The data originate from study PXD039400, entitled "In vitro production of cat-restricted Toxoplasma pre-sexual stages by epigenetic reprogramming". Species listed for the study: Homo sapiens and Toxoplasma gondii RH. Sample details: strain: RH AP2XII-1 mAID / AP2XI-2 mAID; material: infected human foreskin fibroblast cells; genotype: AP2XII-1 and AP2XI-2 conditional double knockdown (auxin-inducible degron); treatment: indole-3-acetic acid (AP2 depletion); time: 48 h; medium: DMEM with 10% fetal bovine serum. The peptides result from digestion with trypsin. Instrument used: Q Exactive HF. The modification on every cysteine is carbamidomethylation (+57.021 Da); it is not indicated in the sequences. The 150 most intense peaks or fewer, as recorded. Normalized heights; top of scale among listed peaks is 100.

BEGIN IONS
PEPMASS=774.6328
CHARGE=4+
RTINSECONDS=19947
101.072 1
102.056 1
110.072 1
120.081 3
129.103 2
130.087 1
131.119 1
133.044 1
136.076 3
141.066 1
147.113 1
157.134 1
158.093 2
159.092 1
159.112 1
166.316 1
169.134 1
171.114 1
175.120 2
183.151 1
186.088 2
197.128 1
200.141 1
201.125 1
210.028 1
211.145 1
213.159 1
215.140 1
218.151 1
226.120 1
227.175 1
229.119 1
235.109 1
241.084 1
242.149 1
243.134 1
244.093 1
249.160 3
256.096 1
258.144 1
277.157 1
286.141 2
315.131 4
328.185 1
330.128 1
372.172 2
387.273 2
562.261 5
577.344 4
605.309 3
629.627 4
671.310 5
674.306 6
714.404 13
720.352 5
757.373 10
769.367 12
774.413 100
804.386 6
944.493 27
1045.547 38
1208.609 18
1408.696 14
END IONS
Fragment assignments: 102.056 -> imm(E), 110.072 -> imm(H), 120.081 -> imm(F), 136.076 -> imm(Y), 158.093 -> a2, 159.092 -> imm(W), 171.114 -> IG internal, 175.120 -> y1, 186.088 -> b2, 201.125 -> LD-CO internal, 213.159 -> VL internal, 215.140 -> EI-CO internal, 229.119 -> LD internal, 235.109 -> AY internal, 243.134 -> EI internal, 315.131 -> b3, 328.185 -> LDV internal, 387.273 -> y3, 577.344 -> y4, 714.404 -> y5, 769.367 -> y12^2, 944.493 -> y7, 1045.547 -> y8, 1208.609 -> y9, 1408.696 -> y11
First choice: NAEIGNKDFELDVLEEAYTTEHW[+3.9949]LVR
Estimated confidence: 0.40
Alternatives: none found
Neutral mass: 3094.502 Da